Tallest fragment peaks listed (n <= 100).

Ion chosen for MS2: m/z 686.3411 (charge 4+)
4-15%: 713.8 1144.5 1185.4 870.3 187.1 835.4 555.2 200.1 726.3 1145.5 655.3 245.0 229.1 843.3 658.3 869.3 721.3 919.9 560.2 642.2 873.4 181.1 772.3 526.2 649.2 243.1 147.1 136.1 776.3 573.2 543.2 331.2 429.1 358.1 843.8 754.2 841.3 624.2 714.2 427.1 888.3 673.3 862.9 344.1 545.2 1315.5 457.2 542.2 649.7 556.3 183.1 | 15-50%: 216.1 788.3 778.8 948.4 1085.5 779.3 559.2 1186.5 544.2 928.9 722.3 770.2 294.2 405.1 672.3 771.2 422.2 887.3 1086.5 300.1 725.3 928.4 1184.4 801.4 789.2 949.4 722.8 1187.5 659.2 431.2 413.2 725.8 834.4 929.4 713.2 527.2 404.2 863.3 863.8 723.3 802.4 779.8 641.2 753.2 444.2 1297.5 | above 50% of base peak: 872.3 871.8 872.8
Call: SQSQLDEVLGELEQTHFELHQFK, 99%
Modified residues: none; Molecular formula: C121H184N32O41; Mass error: +2.0 ppm; Share of listed intensity explained: 46%; Cleavages seen: 15 of 22; Protein's organism: Trichodesmium erythraeum; Observed mass: 2741.335 Da
Fragment ions: 147.1 is y1, 294.2 is y2, 422.2 is y3, 559.2 is y4, 672.3 is y5, 801.4 is y6, 948.4 is y7, 1085.5 is y8, 722.3 is y11(2+), 872.3 is y14(2+), 928.9 is y15(2+), 431.2 is b4, 544.2 is b5, 659.2 is b6, 788.3 is b7, 887.3 is b8, 404.2 is y3-H2O, 405.1 is y3-NH3, 542.2 is y4-NH3, 655.3 is y5-NH3, 526.2 is b5-H2O, 527.2 is b5-NH3, 869.3 is b8-H2O, 870.3 is b8-NH3, 216.1 is b2 or b4(2+), 641.2 is b6-H2O or b12-H2O(2+), 778.8 is y12(2+) or b14(2+), 843.3 is y13(2+) or y21(3+), 1186.5 is y9 or b11, 545.2 is b5 isotope, 560.2 is y4 isotope, 673.3 is y5 isotope, 789.2 is b7 isotope, 888.3 is b8 isotope, 949.4 is y7 isotope, 1086.5 is y8 isotope

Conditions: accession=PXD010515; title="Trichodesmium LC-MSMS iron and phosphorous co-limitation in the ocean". Organism of origin: Trichodesmium erythraeum IMS101. Sample details: strain: IMS101. Digestion was done with trypsin. Measurements were performed with Orbitrap Fusion as the instrument. Fragment m/z values are accurate only to about 0.5.